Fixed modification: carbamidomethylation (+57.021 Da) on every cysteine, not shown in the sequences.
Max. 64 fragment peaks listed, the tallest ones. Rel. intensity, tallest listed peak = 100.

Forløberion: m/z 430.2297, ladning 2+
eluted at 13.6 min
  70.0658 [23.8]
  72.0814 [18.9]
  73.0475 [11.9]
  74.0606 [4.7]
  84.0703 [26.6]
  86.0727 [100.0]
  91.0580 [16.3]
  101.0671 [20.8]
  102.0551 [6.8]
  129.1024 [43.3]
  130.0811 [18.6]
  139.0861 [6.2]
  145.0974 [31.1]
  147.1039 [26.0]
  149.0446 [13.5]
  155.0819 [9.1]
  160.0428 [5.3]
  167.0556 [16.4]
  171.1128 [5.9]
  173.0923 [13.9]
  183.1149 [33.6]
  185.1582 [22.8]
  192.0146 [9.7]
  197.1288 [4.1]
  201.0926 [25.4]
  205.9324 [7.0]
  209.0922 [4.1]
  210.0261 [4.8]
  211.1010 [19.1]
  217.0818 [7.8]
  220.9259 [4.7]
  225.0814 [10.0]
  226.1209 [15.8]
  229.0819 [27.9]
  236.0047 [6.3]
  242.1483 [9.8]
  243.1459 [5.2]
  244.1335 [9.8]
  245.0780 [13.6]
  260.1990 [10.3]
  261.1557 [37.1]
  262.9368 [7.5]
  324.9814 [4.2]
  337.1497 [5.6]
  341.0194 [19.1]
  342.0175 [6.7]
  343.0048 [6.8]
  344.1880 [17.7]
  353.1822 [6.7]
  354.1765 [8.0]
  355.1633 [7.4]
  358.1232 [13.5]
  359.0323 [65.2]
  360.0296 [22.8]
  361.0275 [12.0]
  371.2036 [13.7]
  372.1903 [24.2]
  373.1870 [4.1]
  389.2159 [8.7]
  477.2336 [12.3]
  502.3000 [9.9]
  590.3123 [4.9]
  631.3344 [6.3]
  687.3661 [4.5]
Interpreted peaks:
261.1557 y2
477.2336 y4
590.3123 y5
687.3661 y6
344.1880 y6++
173.0923 b2
129.1024 y1-H2O
243.1459 y2-H2O
244.1335 y2-NH3
372.1903 y3-H2O
155.0819 b2-H2O
74.0606 a1
145.0974 a2
242.1483 a3
70.0658 immonium P
102.0551 immonium E
Best hit: TAPLSENK
Chance of being right: 99%
Mods: none | Calculated monoisotopic mass: 858.4447 Da | Matched intensity: 26% | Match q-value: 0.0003 | From protein: Amino acid ABC transporter, amino acid-binding protein/permease protein (SP_0453, A0A0H2UNP9) | Neutral mass: 858.445 Da | Residues the ladder does not order: T1-A2, S5-E6, N7-K8

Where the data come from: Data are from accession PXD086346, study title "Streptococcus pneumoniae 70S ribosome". Taxonomy: Streptococcus pneumoniae TIGR4. Sample details: strain: TIGR4; material: purified 70S ribosome; genotype: wild type; extract: in-gel trypsin digest, three gel slices. Proteolysis was carried out with trypsin. Source instrument: Q Exactive HF.